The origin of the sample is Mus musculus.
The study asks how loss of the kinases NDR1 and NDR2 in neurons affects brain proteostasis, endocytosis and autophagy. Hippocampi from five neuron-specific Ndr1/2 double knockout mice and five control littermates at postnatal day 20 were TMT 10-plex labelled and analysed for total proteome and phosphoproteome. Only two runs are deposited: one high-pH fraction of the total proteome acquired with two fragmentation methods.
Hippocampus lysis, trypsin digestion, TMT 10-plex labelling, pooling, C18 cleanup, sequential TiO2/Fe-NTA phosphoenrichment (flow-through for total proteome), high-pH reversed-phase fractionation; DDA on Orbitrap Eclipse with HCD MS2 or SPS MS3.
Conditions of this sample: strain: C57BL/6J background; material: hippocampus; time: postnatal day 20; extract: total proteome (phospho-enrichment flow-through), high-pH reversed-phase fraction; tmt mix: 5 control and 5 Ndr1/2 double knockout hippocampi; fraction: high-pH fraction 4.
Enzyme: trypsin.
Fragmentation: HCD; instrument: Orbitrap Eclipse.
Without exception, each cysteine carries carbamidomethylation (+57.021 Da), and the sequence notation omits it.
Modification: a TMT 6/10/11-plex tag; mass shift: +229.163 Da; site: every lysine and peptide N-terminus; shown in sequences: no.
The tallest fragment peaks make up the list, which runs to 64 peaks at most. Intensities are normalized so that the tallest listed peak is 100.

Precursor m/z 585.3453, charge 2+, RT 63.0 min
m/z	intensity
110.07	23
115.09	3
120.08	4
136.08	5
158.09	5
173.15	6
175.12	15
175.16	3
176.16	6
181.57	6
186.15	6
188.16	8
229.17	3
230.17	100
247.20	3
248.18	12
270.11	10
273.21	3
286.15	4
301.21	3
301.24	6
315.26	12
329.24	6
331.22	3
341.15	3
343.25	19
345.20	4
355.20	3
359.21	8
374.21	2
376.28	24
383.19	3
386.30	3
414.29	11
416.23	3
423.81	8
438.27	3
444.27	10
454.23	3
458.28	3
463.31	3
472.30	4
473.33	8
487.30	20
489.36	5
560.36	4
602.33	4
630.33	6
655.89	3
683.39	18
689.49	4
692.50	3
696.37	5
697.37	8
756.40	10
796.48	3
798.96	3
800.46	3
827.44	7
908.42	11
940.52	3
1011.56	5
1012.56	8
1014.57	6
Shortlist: {"LAPGDLAGAR": 0.99}
PTMs: only the fixed ones
Calculated monoisotopic mass: 1168.6767 Da
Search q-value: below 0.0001
Source protein: Chondroadherin-like protein (Chadl, E9Q7T7)
Location: 535-544
Species: Mus musculus
Measured neutral mass: 1168.676 Da
Assigned peaks:
110.07	23	?
115.09	3	?
120.08	4	?
136.08	5	?
158.09	5	y1-17
173.15	6	?
175.12	15	y1
175.16	3	?
176.16	6	?
181.57	6	?
186.15	6	?
188.16	8	?
229.17	3	?
230.17	100	cleaved tag
247.20	3	?
248.18	12	?
270.11	10	internal-PGD
273.21	3	?
286.15	4	y3-17
301.21	3	?
301.24	6	?
315.26	12	a1
329.24	6	?
331.22	3	?
341.15	3	internal-APGD
343.25	19	b1
345.20	4	?
355.20	3	?
359.21	8	?
374.21	2	y4
376.28	24	?
383.19	3	internal-PGDL
386.30	3	a2
414.29	11	b2
416.23	3	?
423.81	8	?
438.27	3	?
444.27	10	?
454.23	3	internal-PGDLA
458.28	3	?
463.31	3	?
472.30	4	?
473.33	8	?
487.30	20	y5
489.36	5	?
560.36	4	?
602.33	4	?
630.33	6	?
655.89	3	?
683.39	18	b5
689.49	4	?
692.50	3	?
696.37	5	?
697.37	8	?
756.40	10	y8
796.48	3	b6
798.96	3	?
800.46	3	?
827.44	7	y9
908.42	11	?
940.52	3	?
1011.56	5	?
1012.56	8	?
1014.57	6	?